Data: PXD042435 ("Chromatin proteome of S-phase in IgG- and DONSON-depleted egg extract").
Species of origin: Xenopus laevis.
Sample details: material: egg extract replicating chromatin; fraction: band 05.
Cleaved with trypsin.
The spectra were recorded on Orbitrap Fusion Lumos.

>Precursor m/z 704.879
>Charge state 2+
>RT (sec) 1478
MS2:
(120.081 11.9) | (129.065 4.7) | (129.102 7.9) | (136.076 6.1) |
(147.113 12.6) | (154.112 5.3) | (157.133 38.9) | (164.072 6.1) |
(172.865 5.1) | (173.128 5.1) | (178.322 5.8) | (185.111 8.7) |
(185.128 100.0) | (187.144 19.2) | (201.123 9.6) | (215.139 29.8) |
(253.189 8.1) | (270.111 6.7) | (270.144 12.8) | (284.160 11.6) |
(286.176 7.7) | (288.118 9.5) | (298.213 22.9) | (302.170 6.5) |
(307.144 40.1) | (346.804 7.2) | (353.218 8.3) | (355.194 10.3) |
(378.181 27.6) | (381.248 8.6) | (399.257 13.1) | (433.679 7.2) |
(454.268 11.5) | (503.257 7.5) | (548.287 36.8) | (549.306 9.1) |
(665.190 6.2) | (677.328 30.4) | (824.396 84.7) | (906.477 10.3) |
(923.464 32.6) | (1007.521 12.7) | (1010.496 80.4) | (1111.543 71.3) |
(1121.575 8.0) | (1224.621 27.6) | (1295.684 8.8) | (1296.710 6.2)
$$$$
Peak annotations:
y1	147.11
y2	307.14
y3	378.18
y5	548.29
y6	677.33
y7	824.40
y8	923.46
y9	1010.50
y10	1111.54
y11	1224.62
b2	185.13
b3	298.21
b4	399.26
y1-H2O	129.10
b4-H2O	381.25
a2	157.13
internal-LT-CO	187.14
internal-LT	215.14
internal-LTS-H2O	284.16
internal-ALT	286.18
internal-LTS	302.17
immonium F	120.08
Candidates:
* LALTSVFEGLAC[Carbamidomethyl]K | 99%
Modified residues: carbamidomethylation on C12 | Theoretical neutral mass: 1407.7432 Da | Share of listed intensity explained: 78% | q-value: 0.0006 | Protein match: Nuclear pore complex protein Nup160 (XELAEV_18021930mg, A0A974HN51) | Measured neutral mass: 1407.743 Da | Order taken from the database: L1-A2, G9-L10